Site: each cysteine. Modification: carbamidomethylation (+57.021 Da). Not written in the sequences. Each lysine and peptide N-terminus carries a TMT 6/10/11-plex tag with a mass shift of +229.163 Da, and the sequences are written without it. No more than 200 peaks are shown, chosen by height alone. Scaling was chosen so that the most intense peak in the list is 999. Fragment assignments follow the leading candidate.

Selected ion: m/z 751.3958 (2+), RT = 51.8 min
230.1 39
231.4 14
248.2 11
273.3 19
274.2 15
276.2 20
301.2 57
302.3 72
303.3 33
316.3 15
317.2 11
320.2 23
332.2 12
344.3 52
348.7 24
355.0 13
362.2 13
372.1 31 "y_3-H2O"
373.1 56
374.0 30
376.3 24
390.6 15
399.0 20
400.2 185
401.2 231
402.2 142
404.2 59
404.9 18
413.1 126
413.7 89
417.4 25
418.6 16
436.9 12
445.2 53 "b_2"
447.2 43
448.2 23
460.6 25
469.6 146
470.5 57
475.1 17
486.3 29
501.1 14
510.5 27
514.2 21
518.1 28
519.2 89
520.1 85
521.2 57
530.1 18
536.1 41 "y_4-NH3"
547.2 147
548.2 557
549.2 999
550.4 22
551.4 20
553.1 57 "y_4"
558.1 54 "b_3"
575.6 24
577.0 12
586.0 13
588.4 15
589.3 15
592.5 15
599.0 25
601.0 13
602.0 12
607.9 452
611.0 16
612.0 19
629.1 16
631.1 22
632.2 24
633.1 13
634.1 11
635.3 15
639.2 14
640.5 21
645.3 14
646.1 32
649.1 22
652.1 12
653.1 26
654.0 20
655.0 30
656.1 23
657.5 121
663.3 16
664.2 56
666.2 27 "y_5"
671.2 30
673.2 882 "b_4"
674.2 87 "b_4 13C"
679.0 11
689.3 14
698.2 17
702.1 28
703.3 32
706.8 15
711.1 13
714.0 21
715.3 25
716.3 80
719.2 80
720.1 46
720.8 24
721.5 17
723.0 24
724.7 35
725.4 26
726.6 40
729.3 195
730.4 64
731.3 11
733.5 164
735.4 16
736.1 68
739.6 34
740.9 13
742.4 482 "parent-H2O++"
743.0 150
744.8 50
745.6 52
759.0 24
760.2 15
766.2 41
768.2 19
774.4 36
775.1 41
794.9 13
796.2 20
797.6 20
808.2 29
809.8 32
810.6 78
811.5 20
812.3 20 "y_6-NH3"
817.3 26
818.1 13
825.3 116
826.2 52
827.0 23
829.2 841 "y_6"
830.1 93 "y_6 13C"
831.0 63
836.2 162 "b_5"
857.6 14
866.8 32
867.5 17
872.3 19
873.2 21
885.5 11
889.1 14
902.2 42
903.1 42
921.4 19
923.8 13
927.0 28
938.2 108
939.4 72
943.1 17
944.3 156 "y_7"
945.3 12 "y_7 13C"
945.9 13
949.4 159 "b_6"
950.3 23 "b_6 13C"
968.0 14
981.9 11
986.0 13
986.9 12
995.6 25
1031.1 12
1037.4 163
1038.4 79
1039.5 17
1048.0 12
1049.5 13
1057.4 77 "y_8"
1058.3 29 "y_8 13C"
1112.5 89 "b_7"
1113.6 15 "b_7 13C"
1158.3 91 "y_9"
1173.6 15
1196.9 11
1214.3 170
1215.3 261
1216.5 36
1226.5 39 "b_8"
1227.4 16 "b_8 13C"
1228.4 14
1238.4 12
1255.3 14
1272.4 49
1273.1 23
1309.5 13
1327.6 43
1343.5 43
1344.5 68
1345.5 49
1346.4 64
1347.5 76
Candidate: NTIDYIYNTR - 0.99
Mods: only the fixed ones | Calculated mass: 1500.7775 Da | Backbone bonds with an ion: 8 of 9 | Protein: Adhesion G protein-coupled receptor L2 (Adgrl2, Q8JZZ7) | Neutral mass: 1500.777 Da

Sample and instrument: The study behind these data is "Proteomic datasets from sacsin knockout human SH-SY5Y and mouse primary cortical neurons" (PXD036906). Sample: Mus musculus. Digested with trypsin. Precursor fragmentation: CID. The fragment scans are low resolution (about ±0.5 m/z).